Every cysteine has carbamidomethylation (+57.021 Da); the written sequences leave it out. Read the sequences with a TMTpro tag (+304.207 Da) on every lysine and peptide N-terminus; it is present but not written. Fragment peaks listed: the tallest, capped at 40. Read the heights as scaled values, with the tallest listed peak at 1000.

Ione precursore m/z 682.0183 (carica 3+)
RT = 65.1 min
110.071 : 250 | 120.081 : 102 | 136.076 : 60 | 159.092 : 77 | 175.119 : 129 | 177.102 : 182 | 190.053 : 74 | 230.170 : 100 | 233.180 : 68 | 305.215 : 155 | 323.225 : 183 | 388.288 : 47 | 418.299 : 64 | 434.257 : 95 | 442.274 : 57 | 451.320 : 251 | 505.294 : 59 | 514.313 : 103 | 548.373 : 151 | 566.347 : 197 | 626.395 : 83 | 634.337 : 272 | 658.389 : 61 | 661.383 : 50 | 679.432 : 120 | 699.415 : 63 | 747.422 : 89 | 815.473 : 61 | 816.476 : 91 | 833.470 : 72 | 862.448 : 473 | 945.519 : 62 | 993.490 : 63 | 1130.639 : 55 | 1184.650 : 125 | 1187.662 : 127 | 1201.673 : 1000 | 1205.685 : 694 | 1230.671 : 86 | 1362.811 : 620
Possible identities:
  EAELDMNEELDK (confidence 99%)
PTMs: only the fixed ones | Formula: C74[13C]14H144N16[15N]4O32S | Precursor mass error: +0.2 ppm | Explained intensity: 27% | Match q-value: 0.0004 | From protein: Platelet-activating factor acetylhydrolase IB subunit alpha (Pafah1b1, P63004) | Organism: Rattus norvegicus | Precursor neutral mass: 2043.033 Da | Order not fixed by the main ion series: N7-E9
Marked peaks:
862.448 b5
634.337 b3
451.320 y1
566.347 y2
305.215 cleaved tag
679.432 y3
434.257 b1
747.422 b4
993.490 b6
505.294 b2

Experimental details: The sample is from Rattus norvegicus. Sample details: material: hippocampus; time: aged (70 weeks old at start); tmt mix: ethanol gavage and water gavage rats; fraction: 6. The digestion used trypsin. The instrument was Q Exactive HF.